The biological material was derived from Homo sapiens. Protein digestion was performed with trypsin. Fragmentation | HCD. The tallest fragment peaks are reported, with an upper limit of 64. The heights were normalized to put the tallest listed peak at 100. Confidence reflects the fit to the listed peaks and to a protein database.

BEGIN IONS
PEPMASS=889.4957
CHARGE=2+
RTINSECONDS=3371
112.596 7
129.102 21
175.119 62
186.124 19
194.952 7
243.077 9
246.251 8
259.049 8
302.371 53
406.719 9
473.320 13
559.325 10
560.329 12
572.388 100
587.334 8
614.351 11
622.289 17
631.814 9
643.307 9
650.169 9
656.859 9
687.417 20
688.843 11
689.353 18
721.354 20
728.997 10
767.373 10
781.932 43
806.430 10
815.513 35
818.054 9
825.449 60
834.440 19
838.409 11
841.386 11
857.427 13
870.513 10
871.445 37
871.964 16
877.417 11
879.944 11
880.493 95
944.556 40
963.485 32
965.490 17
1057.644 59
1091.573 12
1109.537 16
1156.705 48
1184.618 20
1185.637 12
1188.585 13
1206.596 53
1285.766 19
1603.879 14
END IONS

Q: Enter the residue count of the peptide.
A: A total of 15 residues.

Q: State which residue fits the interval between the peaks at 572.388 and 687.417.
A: Difference 115.029, in line with aspartate (D) (residue mass 115.027).

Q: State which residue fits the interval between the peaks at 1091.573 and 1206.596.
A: The two peaks differ by 115.023; this matches aspartate (D), residue mass 115.027.

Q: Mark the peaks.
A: 175.119 [y1], 473.320 [y4], 572.388 [y5], 687.417 [y6], 815.513 [y7], 944.556 [y8], 1057.644 [y9], 1156.705 [y10], 1285.766 [y11], 781.932 [y13²⁺], 825.449 [y14²⁺], 622.289 [b5], 721.354 [b6], 834.440 [b7], 963.485 [b8], 1091.573 [b9], 1206.596 [b10], 1603.879 [b14], 1188.585 [b10-H2O], 880.493 [p-H2O²⁺]

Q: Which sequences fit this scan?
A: KSNYEVLEKDVGLKR (confidence 0.99)

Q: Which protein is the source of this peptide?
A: Focal adhesion kinase 1 (PTK2, Q05397), residues 191 to 205.

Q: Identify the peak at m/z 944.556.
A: At m/z 944.556 the ion is y8, which denotes the last 8 residues (EKDVGLKR), charge 1+.

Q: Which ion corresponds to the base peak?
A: The identity of the m/z 572.388 peak is y5: the last 5 residues (VGLKR), charge 1+.